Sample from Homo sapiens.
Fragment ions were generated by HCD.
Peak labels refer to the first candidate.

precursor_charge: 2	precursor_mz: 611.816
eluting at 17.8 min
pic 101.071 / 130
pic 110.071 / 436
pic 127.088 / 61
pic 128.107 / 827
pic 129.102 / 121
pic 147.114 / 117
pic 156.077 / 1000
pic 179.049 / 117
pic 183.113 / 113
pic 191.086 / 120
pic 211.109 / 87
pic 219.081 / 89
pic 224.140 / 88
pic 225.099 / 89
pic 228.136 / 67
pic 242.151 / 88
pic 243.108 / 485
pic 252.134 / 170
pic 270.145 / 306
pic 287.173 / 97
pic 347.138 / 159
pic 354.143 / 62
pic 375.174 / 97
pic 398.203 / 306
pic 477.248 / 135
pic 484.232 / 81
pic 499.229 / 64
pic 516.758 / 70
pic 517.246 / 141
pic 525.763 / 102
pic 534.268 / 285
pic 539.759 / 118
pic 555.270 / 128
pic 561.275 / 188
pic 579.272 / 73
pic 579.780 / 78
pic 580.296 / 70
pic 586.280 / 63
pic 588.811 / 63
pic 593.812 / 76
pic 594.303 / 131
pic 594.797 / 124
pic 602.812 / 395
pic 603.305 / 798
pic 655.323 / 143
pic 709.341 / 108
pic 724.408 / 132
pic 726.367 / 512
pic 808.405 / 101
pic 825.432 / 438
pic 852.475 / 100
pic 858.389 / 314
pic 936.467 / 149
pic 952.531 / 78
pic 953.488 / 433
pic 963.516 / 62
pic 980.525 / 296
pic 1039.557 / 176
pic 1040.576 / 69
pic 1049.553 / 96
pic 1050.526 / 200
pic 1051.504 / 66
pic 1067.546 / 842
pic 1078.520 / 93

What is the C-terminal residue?
Histidine, H.

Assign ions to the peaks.
y1 (156.077), y2 (243.108), y4 (499.229), y5 (655.323), y6 (726.367), y7 (825.432), y8 (953.488), y8 2+ (477.248), y9 2+ (534.268), b2 (270.145), b3 (398.203), b6 (724.408), b7 (852.475), b8 (980.525), y2-H2O (225.099), y3-NH3 (354.143), y6-NH3 (709.341), y7-NH3 (808.405), y8-NH3 (936.467), b2-H2O (252.134), b9-H2O (1049.553), b9-NH3 (1050.526), a1 (128.107), a2 (242.151), a8 (952.531), prec-H2O 2+ (602.812), prec-NH3 2+ (603.305), QV internal (228.136), imm(Q) (101.071), imm(H) (110.071)

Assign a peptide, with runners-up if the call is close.
[Acetyl]-LNQVARQQSH
Certainty: 0.99

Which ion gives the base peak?
The ion y1 accounts for m/z 156.077: the last residue (H), charge 1+.